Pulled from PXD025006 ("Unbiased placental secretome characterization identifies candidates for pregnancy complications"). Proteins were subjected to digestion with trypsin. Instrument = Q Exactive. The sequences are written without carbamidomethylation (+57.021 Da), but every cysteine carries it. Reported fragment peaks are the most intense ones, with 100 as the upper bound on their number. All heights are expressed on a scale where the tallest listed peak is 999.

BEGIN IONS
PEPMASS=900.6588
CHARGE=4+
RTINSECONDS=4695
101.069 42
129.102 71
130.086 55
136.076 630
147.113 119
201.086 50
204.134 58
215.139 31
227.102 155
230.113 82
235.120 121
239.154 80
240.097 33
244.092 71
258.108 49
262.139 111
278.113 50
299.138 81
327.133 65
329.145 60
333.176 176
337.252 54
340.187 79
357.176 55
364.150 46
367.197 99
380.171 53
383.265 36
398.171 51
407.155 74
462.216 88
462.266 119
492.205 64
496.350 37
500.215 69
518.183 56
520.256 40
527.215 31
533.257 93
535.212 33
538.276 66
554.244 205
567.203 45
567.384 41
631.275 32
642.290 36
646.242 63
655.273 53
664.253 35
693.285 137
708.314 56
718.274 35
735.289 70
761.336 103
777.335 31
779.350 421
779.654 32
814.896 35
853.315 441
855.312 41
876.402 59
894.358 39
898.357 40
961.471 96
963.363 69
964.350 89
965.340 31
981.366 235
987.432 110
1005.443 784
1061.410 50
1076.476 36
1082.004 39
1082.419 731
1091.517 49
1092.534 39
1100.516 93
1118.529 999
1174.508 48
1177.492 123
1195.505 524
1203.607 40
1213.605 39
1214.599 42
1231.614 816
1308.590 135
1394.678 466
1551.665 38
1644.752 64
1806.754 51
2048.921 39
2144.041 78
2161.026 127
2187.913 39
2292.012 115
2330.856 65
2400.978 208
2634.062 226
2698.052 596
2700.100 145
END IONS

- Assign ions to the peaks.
  * 147.113 = y1
* 262.139 = y2
* 333.176 = y3
* 462.216 = y4
* 533.257 = y5
* 693.285 = y6
* 853.315 = y7
* 981.366 = y8
* 1082.419 = y9
* 1195.505 = y10
* 1308.590 = y11
* 1551.665 = y13
* 235.120 = b2
* 708.314 = b5
* 779.350 = b6
* 876.402 = b7
* 1005.443 = b8
* 1118.529 = b9
* 1231.614 = b10
* 1394.678 = b11
* 814.896 = b13^2+
* 2048.921 = b16
* 1082.004 = b17^2+
* 2292.012 = b18
* 129.102 = y1-18
* 130.086 = y1-17
* 963.363 = y8-18
* 964.350 = y8-17
* 1177.492 = y10-18
* 2187.913 = y18-18
* 380.171 = b3-18
* 761.336 = b6-18
* 987.432 = b8-18
* 1100.516 = b9-18
* 1213.605 = b10-18
* 201.086 = int. AE
* 215.139 = int. LT
* 227.102 = int. PE
* 230.113 = int. TQ
* 240.097 = int. EQ-18
* 244.092 = int. NE
* 258.108 = int. EQ
* 278.113 = int. YN
* 299.138 = int. YY-28
* 327.133 = int. YY
* 329.145 = int. AEQ
* 340.187 = int. PEL
* 357.176 = int. NEI
* 364.150 = int. YAE
* 398.171 = int. YYA
* 407.155 = int. YNE
* 492.205 = int. YAEQ
* 527.215 = int. YYAE
* 535.212 = int. EQYN
* 642.290 = int. PYFYA
* 136.076 = Y immonium
* 1214.599 = b10-18 iso1

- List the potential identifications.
  HPYFYAPELLYYAEQYNEILTQCCAEADK
Conf.: secure

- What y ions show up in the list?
  y1, y2, y3, y4, y5, y6, y7, y8, y9, y10, y11 and y13.

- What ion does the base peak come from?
  What appears at m/z 1118.529 is b9, namely the first 9 residues (HPYFYAPEL), charge 1+.